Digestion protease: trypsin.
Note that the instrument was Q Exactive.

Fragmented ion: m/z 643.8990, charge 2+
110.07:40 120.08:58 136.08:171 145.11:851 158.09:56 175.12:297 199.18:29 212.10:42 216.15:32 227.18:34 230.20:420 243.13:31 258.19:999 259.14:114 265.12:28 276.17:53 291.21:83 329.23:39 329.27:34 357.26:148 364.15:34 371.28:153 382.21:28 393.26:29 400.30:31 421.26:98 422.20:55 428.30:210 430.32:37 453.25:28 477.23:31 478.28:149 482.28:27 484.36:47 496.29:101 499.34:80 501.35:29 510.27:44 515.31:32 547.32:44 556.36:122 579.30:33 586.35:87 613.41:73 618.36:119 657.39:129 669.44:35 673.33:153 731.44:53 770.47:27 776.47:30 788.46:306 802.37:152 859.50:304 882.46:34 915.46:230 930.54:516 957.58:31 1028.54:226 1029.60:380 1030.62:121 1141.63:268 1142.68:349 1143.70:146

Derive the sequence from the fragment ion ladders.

Precursor m/z = 643.8990, charge = 2+, neutral mass = 1285.783 Da.

y series (read from the C-terminus; start 19.018, water plus a proton):
y1 175.12: +156.10 = R
y2 276.17: +101.05 = T
y ion 547.32: +271.15 = an unassigned stretch
y ion 618.36: +71.04 = A
y ion 731.44: +113.08 = L/I
y ion 788.46: +57.02 = G
y ion 859.50: +71.04 = A
y ion 930.54: +71.04 = A
y ion 1029.60: +99.06 = V
The last y ion falls 257.19 short of MH+, which corresponds to L/I with the terminal +144.10

The b series goes from the N-terminus, and its starting value is a proton (1.007):
b1 258.19: +257.18 = L/I with the terminal +144.10
b2 357.26: +99.07 = V
b3 428.30: +71.04 = A
b4 499.34: +71.04 = A
b5 556.36: +57.02 = G
b6 669.44: +113.08 = L/I

Together the steps give [iTRAQ4plex]-LVAAGLA<271.15>TR, with each open stretch written as its mass. I and L are not distinguished.

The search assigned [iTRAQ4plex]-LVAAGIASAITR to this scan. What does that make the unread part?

271.15 Da is SAI, whose residues add up to 271.153.
The whole peptide comes to 1285.784 Da, against 1285.783 measured.

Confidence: 0.99
Peak identities:
- 145.11: intact tag
- 158.09: y1-NH3
- 175.12: y1
- 230.20: a1
- 258.19: b1
- 259.14: y2-NH3
- 276.17: y2
- 329.27: a2
- 357.26: b2
- 400.30: a3
- 428.30: b3
- 499.34: b4
- 515.31: y11++
- 547.32: y5
- 556.36: b5
- 618.36: y6
- 669.44: b6
- 731.44: y7
- 788.46: y8
- 859.50: y9
- 930.54: y10
- 1029.60: y11